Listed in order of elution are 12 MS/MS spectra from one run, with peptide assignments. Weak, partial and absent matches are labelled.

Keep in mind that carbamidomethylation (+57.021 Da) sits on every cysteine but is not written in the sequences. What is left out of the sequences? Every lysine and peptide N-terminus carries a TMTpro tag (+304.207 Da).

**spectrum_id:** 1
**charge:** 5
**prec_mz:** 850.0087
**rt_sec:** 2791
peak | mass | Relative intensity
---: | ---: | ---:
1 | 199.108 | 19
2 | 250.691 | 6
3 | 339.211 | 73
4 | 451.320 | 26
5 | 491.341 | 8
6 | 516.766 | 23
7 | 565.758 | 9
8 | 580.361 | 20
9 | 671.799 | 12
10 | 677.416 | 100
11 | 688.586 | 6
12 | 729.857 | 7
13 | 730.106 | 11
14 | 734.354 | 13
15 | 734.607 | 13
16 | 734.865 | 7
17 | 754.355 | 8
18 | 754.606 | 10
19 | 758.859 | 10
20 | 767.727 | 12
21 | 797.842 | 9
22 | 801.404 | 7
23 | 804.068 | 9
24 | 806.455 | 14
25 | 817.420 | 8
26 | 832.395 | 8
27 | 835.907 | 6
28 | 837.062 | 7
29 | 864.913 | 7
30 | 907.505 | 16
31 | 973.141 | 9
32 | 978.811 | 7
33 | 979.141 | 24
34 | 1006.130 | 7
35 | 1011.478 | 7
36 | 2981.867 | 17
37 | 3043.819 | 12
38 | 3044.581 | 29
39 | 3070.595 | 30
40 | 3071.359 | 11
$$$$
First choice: TEEERT(ph)PNHDGGKHTEPNETT(ph)PLTEPEK 30%; T(ph)EEERTPNHDGGKHTEPNETT(ph)PLTEPEK 10%; TEEERT(ph)PNHDGGKHT(ph)EPNETTPLTEPEK 10%; TEEERT(ph)PNHDGGKHTEPNET(ph)TPLTEPEK 5%
Peak assignments (best match):
677.416,y(3)
339.211,y(3)++
451.320,y(1)
516.766,b(6)-H3PO4++
580.361,y(2)
907.505,y(5)
806.455,y(4)
565.758,b(6)++

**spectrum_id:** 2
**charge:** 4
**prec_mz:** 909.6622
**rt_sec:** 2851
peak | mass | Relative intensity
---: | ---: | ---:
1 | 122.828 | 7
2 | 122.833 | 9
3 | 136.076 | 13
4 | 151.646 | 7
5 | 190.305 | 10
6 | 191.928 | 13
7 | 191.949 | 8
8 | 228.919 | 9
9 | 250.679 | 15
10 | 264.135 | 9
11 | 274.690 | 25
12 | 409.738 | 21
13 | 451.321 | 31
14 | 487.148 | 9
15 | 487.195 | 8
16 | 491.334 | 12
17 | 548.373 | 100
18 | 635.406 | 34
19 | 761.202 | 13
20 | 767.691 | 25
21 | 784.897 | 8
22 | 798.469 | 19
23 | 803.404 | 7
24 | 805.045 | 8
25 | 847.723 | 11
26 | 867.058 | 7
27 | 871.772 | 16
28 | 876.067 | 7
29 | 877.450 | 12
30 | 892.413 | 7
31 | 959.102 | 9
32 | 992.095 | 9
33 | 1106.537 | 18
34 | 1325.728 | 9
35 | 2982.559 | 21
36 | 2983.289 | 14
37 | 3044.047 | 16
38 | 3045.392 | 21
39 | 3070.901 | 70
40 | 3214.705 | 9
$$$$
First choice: IERDS(ph)REHEEPTTS(ph)EM(ox)AEETYSPK 10%; IERDSREHEEPTT(ph)S(ph)EM(ox)AEETYSPK 10%; IERDSREHEEPTTS(ph)EM(ox)AEET(ph)YSPK 10%; IERDSREHEEPT(ph)TS(ph)EM(ox)AEETYSPK 5%
Peak assignments (best match):
548.373,y(2)
635.406,y(3)
451.321,y(1)
274.690,y(2)++
409.738,b(4)++
798.469,y(4)
136.076,Imm-Y

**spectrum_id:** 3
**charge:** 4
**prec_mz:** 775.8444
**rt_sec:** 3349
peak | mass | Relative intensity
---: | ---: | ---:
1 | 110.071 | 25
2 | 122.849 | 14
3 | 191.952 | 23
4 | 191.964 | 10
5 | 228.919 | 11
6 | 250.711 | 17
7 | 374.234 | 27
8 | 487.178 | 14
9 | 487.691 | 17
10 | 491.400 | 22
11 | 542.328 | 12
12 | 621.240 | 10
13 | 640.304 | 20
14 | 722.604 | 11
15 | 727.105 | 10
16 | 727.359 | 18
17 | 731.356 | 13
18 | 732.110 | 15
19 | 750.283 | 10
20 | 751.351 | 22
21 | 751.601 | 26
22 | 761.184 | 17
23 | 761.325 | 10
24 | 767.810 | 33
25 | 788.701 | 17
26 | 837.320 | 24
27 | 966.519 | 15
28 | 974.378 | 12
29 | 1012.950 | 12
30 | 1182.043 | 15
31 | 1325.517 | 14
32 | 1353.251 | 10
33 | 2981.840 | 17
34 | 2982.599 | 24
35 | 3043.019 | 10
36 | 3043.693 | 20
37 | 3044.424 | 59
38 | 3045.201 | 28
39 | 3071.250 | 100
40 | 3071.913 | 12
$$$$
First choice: S(ph)PAPGLASGDRPPSVSS(ph)VHSEGDCNR 20%; S(ph)PAPGLASGDRPPSVS(ph)SVHSEGDCNR 20%; S(ph)PAPGLASGDRPPS(ph)VSSVHSEGDCNR 10%; S(ph)PAPGLAS(ph)GDRPPSVSSVHSEGDCNR 10%
Peak assignments (best match):
751.601,p-H3PO4++++ M+1
110.071,Imm-H
837.320,y(7)
751.351,p-H3PO4++++
640.304,b(3)
487.691,y(8)++
1182.043,y(23)-H3PO4++
974.378,y(8)
1012.950,y(19)-H3PO4++
542.328,b(3)-H3PO4
621.240,y(5)
750.283,y(6)

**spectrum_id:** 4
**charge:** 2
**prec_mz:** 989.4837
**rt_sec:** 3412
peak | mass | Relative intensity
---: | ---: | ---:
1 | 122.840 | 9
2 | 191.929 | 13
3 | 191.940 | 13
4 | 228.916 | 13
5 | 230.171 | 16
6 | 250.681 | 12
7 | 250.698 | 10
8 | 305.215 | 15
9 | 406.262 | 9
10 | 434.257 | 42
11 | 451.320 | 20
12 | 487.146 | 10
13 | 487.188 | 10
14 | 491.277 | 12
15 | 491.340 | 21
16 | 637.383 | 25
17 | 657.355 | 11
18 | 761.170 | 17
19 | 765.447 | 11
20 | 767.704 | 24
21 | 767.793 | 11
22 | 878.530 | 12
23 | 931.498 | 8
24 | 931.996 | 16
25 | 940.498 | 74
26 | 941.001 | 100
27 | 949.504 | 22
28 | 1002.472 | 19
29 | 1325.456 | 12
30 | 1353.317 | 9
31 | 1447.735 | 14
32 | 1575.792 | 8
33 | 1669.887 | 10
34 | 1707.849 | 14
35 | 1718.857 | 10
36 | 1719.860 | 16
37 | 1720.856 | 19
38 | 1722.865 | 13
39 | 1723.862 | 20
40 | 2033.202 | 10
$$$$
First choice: EGPS(ph)TEDIQGEK 75%; EGPST(ph)EDIQGEK 20%
Peak assignments (best match):
941.001,p-H3PO4++ M+1
940.498,p-H3PO4++
434.257,b(1)
637.383,y(3)
451.320,y(1)
1002.472,b(7)-H3PO4
305.215,cleaved tag
878.530,y(5)
491.277,b(2)
657.355,b(4)-H3PO4
765.447,y(4)
406.262,a(1)

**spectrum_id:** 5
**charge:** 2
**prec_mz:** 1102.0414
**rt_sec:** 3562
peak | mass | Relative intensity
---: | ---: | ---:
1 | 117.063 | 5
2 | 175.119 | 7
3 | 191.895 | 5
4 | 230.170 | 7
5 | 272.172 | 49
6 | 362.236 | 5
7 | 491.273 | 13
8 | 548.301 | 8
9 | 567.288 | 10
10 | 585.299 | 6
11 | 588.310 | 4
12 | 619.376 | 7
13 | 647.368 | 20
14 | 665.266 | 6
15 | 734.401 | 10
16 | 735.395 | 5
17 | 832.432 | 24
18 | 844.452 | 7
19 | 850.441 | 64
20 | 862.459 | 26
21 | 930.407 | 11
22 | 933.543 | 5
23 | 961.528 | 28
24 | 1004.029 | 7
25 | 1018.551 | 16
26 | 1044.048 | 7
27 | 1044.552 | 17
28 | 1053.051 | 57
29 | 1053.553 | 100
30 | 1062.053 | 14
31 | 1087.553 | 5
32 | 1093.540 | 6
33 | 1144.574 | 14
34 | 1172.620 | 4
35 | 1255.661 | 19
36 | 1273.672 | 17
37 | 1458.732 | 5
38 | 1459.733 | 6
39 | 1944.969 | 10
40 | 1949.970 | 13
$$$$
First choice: GEGVSQVGPGTPPAPES(ph)PR 99%
Formula: C85[13C]7H149N24[15N]2O34P
Bond coverage: 13 of 18
Peak assignments:
1053.553,p-H3PO4++ M+1
1053.051,p-H3PO4++
272.172,y(2)
961.528,b(7)
862.459,b(6)
832.432,y(8)-H3PO4
647.368,b(4)
1255.661,b(11)-H2O
1273.672,b(11)
1018.551,b(8)
1144.574,y(12)-H3PO4
491.273,b(2)
930.407,y(8)
734.401,b(5)
567.288,y(5)-H3PO4
548.301,b(3)
175.119,y(1)
844.452,b(6)-H2O
619.376,a(4)
1459.733,y(15)-H3PO4 M+1
665.266,y(5)
1458.732,y(15)-H3PO4
362.236,b(1)
1087.553,y(11)-H3PO4
1172.620,b(10)

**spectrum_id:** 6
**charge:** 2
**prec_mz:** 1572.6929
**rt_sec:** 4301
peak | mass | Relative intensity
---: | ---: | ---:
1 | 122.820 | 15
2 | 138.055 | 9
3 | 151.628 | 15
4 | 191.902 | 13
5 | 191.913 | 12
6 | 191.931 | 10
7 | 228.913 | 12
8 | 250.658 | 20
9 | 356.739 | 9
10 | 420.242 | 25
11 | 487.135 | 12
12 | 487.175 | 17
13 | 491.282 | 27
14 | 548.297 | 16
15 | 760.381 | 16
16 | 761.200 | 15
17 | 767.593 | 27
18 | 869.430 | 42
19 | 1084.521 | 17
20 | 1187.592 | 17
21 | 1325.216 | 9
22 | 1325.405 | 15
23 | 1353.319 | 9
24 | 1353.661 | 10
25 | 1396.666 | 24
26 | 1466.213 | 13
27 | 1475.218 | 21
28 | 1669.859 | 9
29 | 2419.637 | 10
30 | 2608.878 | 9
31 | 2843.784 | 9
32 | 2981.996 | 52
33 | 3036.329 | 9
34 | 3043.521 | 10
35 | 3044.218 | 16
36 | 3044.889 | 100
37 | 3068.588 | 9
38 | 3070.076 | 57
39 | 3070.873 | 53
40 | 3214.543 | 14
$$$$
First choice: DQPDGTSLS(ph)PAQS(ph)PSQSQPPAACTPR 45%; DQPDGTS(ph)LSPAQS(ph)PSQSQPPAACTPR 25%; DQPDGT(ph)SLSPAQS(ph)PSQSQPPAACTPR 15%
Peak assignments (best match):
869.430,y(8)
420.242,b(1)
1396.666,y(13)
1084.521,y(10)
1187.592,b(9)-H3PO4
760.381,b(4)
548.297,b(2)

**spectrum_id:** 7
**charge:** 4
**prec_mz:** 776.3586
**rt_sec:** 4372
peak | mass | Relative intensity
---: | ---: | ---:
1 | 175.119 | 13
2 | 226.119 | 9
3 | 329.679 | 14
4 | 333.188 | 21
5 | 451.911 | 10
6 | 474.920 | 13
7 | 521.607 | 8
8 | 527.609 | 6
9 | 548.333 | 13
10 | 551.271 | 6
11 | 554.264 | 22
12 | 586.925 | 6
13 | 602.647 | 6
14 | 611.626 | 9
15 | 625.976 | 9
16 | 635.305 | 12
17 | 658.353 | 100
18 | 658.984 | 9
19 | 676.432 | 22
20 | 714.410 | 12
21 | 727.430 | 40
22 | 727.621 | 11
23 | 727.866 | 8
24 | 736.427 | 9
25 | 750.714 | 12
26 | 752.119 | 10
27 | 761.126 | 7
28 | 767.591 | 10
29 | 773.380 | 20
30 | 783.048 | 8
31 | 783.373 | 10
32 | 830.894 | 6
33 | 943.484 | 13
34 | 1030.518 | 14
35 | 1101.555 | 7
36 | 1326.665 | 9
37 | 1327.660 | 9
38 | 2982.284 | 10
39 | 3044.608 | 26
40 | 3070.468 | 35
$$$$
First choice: TAAPS(ph)PDRRDSAS(ph)PGAASGLDPLDSAR 65%; TAAPS(ph)PDRRDS(ph)ASPGAASGLDPLDSAR 15%; TAAPSPDRRDS(ph)AS(ph)PGAASGLDPLDSAR 5%
Peak assignments (best match):
658.353,y(6)
333.188,y(3)
773.380,y(7)
329.679,y(6)++
1030.518,y(10)
548.333,b(3)
943.484,y(9)
175.119,y(1)
714.410,b(5)-H3PO4
1327.660,y(14) M+1
226.119,int. PGA
1326.665,y(14)
1101.555,y(11)

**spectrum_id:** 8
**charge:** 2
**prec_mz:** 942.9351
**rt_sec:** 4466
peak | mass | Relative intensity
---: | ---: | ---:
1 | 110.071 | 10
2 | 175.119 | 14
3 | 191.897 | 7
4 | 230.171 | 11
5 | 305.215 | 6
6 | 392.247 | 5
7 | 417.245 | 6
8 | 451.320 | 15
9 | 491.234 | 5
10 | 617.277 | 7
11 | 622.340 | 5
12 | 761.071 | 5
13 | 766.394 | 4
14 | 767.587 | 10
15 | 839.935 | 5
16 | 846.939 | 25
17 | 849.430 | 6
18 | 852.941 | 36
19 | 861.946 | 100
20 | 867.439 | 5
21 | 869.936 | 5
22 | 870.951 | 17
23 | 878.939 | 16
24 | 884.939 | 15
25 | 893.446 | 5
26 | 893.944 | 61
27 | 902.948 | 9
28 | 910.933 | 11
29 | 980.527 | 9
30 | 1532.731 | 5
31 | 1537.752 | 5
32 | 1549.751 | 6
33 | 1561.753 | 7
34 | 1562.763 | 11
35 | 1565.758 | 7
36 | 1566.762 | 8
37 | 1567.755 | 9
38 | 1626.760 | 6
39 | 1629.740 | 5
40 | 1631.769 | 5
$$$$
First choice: SETGSTISM(ox)SS(ph)LER 40%; SETGSTIS(ph)M(ox)SSLER 35%; SETGSTISM(ox)S(ph)SLER 25%
Peak assignments (best match):
893.944,p-H3PO4++
175.119,y(1)
910.933,p-CH4SO++
980.527,b(7)
305.215,cleaved tag
417.245,y(3)
849.430,b(6)-H2O
392.247,b(1)
867.439,b(6)
622.340,b(3)
766.394,b(5)

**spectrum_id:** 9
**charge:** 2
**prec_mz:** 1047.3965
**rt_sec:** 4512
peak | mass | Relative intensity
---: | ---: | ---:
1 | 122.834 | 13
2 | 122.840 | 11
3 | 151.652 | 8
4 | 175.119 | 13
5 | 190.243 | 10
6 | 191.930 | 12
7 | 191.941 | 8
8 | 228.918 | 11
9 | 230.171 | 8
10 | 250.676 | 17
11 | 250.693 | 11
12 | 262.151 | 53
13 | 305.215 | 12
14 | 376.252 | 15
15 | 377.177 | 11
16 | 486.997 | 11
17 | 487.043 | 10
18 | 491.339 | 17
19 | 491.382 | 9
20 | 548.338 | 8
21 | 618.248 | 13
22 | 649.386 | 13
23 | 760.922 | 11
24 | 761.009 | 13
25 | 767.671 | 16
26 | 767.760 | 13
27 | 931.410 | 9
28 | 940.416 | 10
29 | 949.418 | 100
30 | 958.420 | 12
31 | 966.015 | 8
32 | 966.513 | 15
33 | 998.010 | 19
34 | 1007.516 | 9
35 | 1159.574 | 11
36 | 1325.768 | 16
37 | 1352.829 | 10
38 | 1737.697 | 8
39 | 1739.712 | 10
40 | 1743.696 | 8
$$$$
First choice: ATATWCTDS(ph)GS(ph)DDSR 70%; ATATWCT(ph)DSGS(ph)DDSR 25%
Peak assignments (best match):
262.151,y(2)
376.252,b(1)
618.248,y(6)-H3PO4
649.386,b(4)
175.119,y(1)
305.215,cleaved tag
377.177,y(3)
548.338,b(3)

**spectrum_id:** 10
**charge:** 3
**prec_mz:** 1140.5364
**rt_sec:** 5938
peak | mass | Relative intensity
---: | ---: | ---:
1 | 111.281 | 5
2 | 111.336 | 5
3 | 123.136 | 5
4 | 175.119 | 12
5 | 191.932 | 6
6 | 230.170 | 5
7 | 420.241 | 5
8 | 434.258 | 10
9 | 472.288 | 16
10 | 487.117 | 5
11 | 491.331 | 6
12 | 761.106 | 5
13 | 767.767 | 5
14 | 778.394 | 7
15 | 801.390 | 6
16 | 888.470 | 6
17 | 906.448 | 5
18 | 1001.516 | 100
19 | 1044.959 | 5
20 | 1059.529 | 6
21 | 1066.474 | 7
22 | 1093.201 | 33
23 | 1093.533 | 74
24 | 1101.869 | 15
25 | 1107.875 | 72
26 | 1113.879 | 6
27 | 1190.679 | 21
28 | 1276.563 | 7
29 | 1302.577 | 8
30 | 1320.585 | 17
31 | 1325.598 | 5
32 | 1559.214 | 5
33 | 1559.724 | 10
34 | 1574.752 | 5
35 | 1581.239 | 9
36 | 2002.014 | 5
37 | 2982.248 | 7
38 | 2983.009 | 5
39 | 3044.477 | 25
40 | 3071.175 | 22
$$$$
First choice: EQSEQETS(ph)DPERGQEDLILSYEPVTR 60%; EQSEQET(ph)SDPERGQEDLILSYEPVTR 30%
Peak assignments (best match):
1001.516,y(17)++
1093.533,y(19)-H3PO4++
1107.875,p-H3PO4+++
1190.679,y(10)
1320.585,b(9)-H3PO4
472.288,y(4)
175.119,y(1)
434.258,b(1)
1276.563,b(19)-NH3++
1066.474,b(16)-H3PO4++
778.394,b(4)
888.470,y(15)++
906.448,b(5)
2002.014,y(17)

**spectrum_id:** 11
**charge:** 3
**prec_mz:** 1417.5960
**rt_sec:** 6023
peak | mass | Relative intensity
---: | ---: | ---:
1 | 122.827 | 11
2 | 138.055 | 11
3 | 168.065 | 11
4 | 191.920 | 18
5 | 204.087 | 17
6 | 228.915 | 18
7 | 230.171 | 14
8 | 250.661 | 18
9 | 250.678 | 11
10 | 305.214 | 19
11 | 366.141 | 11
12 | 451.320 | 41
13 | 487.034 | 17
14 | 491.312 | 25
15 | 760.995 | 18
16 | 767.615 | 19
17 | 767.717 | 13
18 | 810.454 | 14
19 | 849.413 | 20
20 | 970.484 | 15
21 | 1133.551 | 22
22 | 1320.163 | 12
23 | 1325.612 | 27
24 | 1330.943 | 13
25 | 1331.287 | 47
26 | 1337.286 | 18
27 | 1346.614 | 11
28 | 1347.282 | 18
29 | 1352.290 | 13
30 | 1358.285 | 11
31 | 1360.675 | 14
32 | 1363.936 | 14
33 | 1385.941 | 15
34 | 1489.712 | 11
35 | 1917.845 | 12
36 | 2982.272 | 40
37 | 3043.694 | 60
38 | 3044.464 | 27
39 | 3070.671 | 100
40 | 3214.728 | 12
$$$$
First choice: M(ox)QS(ph)IARDSDEGS(ph)EEEFFDAHENLYCTEEK 30%; M(ox)QS(ph)IARDS(ph)DEGSEEEFFDAHENLYCTEEK 30%; M(ox)QSIARDS(ph)DEGS(ph)EEEFFDAHENLYCTEEK 25%
Peak assignments (best match):
451.320,y(1)
1133.551,y(6)
849.413,y(11)++
305.214,cleaved tag
970.484,y(5)
810.454,y(4)
1360.675,y(8)
1489.712,y(9)

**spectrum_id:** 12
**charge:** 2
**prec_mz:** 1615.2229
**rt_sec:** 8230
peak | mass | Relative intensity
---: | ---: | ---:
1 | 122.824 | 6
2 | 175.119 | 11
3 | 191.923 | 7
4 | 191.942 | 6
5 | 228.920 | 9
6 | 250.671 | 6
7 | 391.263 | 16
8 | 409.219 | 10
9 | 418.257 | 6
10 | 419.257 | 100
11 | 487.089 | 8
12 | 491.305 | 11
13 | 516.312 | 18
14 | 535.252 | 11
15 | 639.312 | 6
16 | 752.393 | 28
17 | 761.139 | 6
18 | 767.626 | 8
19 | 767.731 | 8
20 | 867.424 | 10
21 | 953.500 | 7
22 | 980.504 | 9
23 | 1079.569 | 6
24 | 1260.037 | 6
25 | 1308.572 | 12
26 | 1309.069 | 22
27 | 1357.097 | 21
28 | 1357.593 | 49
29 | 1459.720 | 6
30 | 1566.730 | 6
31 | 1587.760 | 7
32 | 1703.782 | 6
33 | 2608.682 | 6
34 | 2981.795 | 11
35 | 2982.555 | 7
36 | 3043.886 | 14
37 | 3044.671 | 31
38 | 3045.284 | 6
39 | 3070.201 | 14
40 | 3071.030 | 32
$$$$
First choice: NPPPQDYES(ph)DDESYEVLDLTEYAR 80%
Peak assignments:
419.257,b(1)
1357.593,y(23)-H3PO4++ M+1
752.393,y(6)
1309.069,y(22)-H3PO4++ M+1
1357.097,y(23)-H3PO4++
516.312,b(2)
391.263,a(1)
1308.572,y(22)-H3PO4++
535.252,int. PPPQD
175.119,y(1)
867.424,y(7)
409.219,y(3)
980.504,y(8)
953.500,b(6)
1587.760,y(13)
639.312,y(5)
1260.037,y(21)-H3PO4++
1079.569,y(9)

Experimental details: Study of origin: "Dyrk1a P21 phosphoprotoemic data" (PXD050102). The biological material was derived from Mus musculus. The study characterises knock-in mice carrying a human autism-linked Dyrk1a frameshift mutation (I48K) and tests whether early chronic lithium treatment rescues their phenotypes. Whole-brain phospho-proteomes were compared between wild-type and mutant mice, vehicle- or lithium-treated, at postnatal day 21. Only two fraction runs are deposited, so each run likely holds several conditions. Conditions of this sample: material: whole brain; time: postnatal day 21; extract: phosphopeptide immunoaffinity enrichment. Digest: trypsin. Instrument used: Orbitrap Fusion. Fragmentation used: HCD.